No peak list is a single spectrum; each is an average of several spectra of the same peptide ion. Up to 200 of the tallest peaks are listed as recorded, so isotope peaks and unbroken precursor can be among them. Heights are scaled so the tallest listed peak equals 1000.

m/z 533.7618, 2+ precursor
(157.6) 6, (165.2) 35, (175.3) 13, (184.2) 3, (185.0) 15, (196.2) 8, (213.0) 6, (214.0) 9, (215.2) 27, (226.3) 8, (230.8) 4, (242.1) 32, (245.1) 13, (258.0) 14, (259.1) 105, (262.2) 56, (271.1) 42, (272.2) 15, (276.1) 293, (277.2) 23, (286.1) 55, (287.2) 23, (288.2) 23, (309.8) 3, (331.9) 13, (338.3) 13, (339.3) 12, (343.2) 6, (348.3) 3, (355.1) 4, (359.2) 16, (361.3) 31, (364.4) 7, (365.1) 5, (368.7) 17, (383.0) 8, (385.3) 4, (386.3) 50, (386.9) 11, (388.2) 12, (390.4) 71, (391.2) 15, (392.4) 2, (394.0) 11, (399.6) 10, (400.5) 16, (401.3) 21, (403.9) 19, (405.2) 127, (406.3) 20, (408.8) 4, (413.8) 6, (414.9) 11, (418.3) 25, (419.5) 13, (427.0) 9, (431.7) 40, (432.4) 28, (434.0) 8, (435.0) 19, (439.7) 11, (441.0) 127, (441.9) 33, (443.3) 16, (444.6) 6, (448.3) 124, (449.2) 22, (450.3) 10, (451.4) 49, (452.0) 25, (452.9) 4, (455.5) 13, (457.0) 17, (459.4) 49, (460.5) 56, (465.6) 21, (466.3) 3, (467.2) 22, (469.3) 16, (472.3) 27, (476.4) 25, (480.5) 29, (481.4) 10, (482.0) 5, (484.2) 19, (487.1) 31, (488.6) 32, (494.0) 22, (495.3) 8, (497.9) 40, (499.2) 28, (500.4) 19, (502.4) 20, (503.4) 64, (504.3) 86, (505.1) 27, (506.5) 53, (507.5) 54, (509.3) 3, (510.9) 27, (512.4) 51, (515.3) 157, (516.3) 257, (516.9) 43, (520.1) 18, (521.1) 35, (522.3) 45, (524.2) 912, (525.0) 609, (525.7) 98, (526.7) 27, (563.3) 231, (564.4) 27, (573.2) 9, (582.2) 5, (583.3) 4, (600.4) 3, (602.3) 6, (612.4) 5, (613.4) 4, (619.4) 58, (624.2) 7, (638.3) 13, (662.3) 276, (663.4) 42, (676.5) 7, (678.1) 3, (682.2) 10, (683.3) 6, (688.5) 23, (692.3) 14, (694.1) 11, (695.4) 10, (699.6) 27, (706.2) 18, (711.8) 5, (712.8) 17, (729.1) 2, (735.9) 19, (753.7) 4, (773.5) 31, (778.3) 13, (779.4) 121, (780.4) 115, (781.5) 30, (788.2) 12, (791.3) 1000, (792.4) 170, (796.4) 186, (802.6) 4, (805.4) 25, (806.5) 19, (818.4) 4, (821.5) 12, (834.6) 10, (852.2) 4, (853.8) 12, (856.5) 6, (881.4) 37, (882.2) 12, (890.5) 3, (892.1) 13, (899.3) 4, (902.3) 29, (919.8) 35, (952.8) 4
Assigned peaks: 262.2 (y2+), 361.3 (y3+), 448.3 (y4+), 563.3 (y5+), 662.3 (y6+), 791.3 (y7+), 276.1 (b2+), 405.2 (b3+), 504.3 (b4+), 619.4 (b5+), 805.4 (b7+), 259.1 (b2-NH3+), 406.3 (b3+ 13C), 449.2 (y4+ 13C), 505.1 (b4+ 13C), 564.4 (y5+ 13C), 663.4 (y6+ 13C), 792.4 (y7+ 13C)
Rank 1: FQEVDSVSR, probability 99%
PTMs: none
Formula: C45H71N13O17
Theoretical neutral mass: 1065.5091 Da
Matched intensity: 35%
Bonds covered: 6 of 8
Protein: UPF0664 stress-induced protein C29B12.11c (SPAC29B12.11c, O14032)
Location: 136-144
Order not fixed by the main ion series: F1-Q2, S8-R9

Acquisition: The sample originates from Schizosaccharomyces pombe. The experiment used CID for fragmentation. Expect fragment mass errors of up to 0.5 m/z.